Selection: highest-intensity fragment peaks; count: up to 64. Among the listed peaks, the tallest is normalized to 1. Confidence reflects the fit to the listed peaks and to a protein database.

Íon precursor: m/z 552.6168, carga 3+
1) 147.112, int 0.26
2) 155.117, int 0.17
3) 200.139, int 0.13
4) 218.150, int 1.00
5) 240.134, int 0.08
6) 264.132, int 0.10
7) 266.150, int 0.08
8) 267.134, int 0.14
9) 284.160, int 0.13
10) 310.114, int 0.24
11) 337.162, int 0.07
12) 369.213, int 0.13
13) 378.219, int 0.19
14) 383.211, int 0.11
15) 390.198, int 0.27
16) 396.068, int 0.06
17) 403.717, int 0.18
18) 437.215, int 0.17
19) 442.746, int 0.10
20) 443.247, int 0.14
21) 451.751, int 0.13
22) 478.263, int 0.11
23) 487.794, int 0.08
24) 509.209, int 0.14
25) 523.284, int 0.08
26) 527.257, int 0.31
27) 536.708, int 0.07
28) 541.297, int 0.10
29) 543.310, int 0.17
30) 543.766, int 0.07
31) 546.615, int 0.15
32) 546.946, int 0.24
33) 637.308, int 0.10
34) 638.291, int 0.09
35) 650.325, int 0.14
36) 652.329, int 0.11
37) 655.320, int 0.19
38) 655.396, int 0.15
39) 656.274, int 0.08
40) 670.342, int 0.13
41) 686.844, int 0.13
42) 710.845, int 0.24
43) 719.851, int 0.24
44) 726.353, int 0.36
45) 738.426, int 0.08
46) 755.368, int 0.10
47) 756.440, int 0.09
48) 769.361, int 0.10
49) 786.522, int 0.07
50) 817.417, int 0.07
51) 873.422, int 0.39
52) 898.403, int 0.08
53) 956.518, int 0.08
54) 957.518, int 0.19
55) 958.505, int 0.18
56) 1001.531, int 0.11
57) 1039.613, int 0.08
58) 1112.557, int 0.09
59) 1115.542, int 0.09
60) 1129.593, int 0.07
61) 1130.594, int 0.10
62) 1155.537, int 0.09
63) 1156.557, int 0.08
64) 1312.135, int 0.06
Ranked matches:
1) (+26)-EKKEEIFAQHGDAK, probability 0.85
Modifications: an acetaldehyde adduct on the N-terminus; Error: -1.8 ppm; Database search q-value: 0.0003; Residues the ladder does not order: E1-K2, K3-E4, G11-D12
Identified fragments: y2 = 218.150, y8 = 873.422, y7 = 726.353, y5 = 527.257, y4 = 390.198, y1 = 147.112, p-NH3+++ = 546.946, b12-H2O++ = 710.845, int(HGD) = 310.114, b12++ = 719.851, y6 = 655.320, y8++ = 437.215, p-H2O+++ = 546.615, b2-NH3 = 267.134, b2 = 284.160, b5 = 670.342, y12++ = 686.844, y2-H2O = 200.139, b8 = 1001.531, b6-H2O++ = 383.211, b5-H2O = 652.329, y5++ = 264.132, y6-H2O = 637.308, b4 = 541.297, b13++ = 755.368, y10 = 1115.542, y6-NH3 = 638.291, b9-NH3 = 1112.557, b2-H2O = 266.150, b4-H2O = 523.284, b9 = 1129.593, int(AQH) = 337.162

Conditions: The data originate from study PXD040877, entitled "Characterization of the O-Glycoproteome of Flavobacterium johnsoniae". Material from Flavobacterium johnsoniae UW101 was analysed. Recorded for this sample: strain: UW101; extract: SDS-PAGE gel bands, trypsin digest. Digestion enzyme: trypsin. The instrument in this experiment was Orbitrap Fusion Lumos.